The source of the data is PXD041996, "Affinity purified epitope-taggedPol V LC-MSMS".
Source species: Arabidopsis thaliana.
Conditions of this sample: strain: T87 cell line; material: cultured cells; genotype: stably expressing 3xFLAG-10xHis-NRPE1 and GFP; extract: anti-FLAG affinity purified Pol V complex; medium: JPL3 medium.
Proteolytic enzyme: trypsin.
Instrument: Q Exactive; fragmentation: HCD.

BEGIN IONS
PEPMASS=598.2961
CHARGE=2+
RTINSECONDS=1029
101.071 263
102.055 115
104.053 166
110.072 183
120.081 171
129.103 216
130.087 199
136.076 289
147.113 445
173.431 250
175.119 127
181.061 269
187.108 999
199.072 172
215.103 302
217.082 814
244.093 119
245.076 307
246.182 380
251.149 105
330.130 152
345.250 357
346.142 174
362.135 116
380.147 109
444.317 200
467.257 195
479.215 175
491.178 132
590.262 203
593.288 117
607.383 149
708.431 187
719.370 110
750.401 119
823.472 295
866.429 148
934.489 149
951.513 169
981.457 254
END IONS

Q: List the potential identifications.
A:
#1 DEQDTYVVVK, confident, 99%

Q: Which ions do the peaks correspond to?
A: 147.113 y1, 246.182 y2, 345.250 y3, 444.317 y4, 607.383 y5, 708.431 y6, 951.513 y8, 245.076 b2, 129.103 y1-H2O, 130.087 y1-NH3, 934.489 y8-NH3, 467.257 y8-H2O++, 217.082 a2, 244.093 int QD, 362.135 int DTY-H2O, 380.147 int DTY, 479.215 int DTYV, 101.071 imm. Q, 102.055 imm. E, 136.076 imm. Y